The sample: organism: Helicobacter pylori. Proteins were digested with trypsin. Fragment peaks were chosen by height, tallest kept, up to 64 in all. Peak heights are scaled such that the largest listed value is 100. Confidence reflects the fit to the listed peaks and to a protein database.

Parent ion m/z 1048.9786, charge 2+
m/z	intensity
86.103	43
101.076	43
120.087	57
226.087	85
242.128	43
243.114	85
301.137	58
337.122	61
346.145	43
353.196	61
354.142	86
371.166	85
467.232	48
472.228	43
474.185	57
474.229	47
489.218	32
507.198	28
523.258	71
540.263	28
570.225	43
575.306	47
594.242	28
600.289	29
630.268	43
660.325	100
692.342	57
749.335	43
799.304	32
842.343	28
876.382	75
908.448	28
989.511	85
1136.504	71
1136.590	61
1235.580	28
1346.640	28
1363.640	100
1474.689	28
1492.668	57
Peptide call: QNQFSEQVFLSEHYNAR
Reliability: very high
Modified residues: none; Precursor error: -13.6 ppm; Explained intensity: 46%; Source protein: Ribosomal protein uS12 methylthiotransferase RimO (rimO, O25434); Protein's organism: Helicobacter pylori
Peak labels: y5 660.325; y11 1363.640; b3-NH3 354.142; b2-NH3 226.087; b2 243.114; b3 371.166; y8 989.511; y7 876.382; y4 523.258; y9 1136.590; y12 1492.668; y10 1235.580; y11-NH3 1346.640; y12-H2O 1474.689